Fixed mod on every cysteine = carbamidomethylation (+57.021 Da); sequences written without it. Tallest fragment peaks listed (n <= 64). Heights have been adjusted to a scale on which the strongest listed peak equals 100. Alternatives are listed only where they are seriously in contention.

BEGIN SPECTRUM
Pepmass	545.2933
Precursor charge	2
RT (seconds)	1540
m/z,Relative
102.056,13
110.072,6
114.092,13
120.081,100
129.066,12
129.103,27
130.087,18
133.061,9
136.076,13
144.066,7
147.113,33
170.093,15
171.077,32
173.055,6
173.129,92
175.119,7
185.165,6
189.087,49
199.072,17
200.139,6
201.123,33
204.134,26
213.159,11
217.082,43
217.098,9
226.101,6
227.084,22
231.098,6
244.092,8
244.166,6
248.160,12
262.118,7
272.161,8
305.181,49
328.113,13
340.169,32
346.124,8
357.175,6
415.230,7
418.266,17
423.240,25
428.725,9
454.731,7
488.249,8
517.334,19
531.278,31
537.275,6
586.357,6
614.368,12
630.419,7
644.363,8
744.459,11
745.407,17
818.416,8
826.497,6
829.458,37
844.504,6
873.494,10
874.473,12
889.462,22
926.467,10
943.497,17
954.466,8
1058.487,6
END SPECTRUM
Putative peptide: TDENLVLTGK, almost certain, 99%
Elemental formula: C46H80N12O18
Precursor mass error: +0.6 ppm
Explained intensity: 33%
Bonds covered: 8 of 9
Precursor neutral mass: 1088.572 Da
Peak identities:
102.056,immonium E
129.103,y1-H2O
130.087,y1-NH3
147.113,y1
189.087,a2
199.072,b2-H2O
204.134,y2
217.082,b2
272.161,internal-LTG
305.181,y3
328.113,b3-H2O
346.124,b3
357.175,internal-ENL
418.266,y4
517.334,y5
630.419,y6
744.459,y7

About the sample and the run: Protease: trypsin. Mass spectrometer: Q Exactive HF. Fragmentation method: HCD.